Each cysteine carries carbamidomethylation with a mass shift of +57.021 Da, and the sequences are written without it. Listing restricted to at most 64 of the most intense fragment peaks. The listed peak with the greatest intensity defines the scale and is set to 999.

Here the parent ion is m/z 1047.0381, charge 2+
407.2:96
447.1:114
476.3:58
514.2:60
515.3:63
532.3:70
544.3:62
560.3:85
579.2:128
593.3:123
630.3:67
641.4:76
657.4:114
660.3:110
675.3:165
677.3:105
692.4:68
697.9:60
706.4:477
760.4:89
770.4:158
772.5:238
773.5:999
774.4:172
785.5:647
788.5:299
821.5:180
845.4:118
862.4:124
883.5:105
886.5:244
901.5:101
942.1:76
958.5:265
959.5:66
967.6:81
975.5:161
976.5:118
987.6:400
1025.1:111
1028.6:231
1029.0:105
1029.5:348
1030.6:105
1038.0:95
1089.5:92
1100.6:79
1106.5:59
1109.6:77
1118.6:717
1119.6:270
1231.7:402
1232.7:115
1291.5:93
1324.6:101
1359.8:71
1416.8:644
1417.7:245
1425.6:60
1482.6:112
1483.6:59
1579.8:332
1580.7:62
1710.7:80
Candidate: WAANAYGQIMTTPLVETVK, probability 99%
Molecular formula: C95H149N23O28S | Calculated monoisotopic mass: 2092.0663 Da | Mass error: -2.2 ppm | Bond coverage: 9 of 18 | Neutral mass: 2092.062 Da | Residues whose order the peaks leave open: W1-A5, P13-V15, E16-K19
Fragment assignments: 476.3 y4; 785.5 y7; 886.5 y8; 987.6 y9; 1118.6 y10; 560.3 y10^2+; 1231.7 y11; 1359.8 y12; 1416.8 y13; 1579.8 y14; 514.2 b5; 677.3 b6; 862.4 b8; 975.5 b9; 1106.5 b10; 1100.6 y10-H2O; 660.3 b6-NH3; 845.4 b8-NH3; 958.5 b9-NH3; 1089.5 b10-NH3; 1291.5 b12-NH3; 706.4 a7; 1038.0 prec-H2O^2+; 959.5 b9-NH3 iso1; 976.5 b9 iso1; 1119.6 y10 iso1; 1232.7 y11 iso1; 1417.7 y13 iso1; 1580.7 y14 iso1

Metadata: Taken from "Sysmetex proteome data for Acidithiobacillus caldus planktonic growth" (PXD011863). Sample origin: Acidithiobacillus caldus. Sample conditions: material: planktonic cells. The digesting enzyme was trypsin. Tandem mass spectra were obtained on LTQ Orbitrap Elite. Expect fragment mass errors of up to 0.5 m/z.